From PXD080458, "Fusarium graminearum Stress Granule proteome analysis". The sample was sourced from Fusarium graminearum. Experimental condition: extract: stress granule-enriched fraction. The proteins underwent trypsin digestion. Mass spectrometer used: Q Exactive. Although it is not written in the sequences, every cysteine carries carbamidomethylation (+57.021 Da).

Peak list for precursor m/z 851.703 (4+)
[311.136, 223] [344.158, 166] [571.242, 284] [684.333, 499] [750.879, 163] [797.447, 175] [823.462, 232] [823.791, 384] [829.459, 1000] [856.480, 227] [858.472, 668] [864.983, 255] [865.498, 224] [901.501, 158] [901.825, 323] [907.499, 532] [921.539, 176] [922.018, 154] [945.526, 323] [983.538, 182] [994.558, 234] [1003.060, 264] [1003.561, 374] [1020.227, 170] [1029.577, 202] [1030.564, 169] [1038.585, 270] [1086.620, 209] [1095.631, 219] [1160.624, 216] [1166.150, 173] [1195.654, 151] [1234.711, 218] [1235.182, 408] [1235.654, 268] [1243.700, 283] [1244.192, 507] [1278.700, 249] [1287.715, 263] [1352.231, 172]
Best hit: (+42.01)-ASQQNLFSPAELAYLHQSLSLRPPIRPDGR (good)
Chemical formula: C151H239N45O45; Calculated mass: 3402.7797 Da; Matched intensity: 63%; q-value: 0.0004; Precursor neutral mass: 3402.783 Da
Peak identities:
829.46  y(22)³⁺
858.47  y(23)³⁺
907.50  y(8)
1244.19  y(22)²⁺ 13C
684.33  b(6)
1235.18  y(22)-NH3²⁺
1003.56  y(17)²⁺ 13C
571.24  b(5)
1243.70  y(22)²⁺
1038.59  y(18)²⁺
1003.06  y(17)²⁺
864.98  y(15)²⁺
1278.70  y(23)-NH3²⁺
994.56  y(17)-NH3²⁺
856.48  y(15)-NH3²⁺
311.14  b(3)-H2O
1086.62  y(19)-NH3²⁺
1029.58  y(18)-H2O²⁺
921.54  y(16)²⁺
1352.23  y(24)-NH3²⁺
344.16  internal-SQQ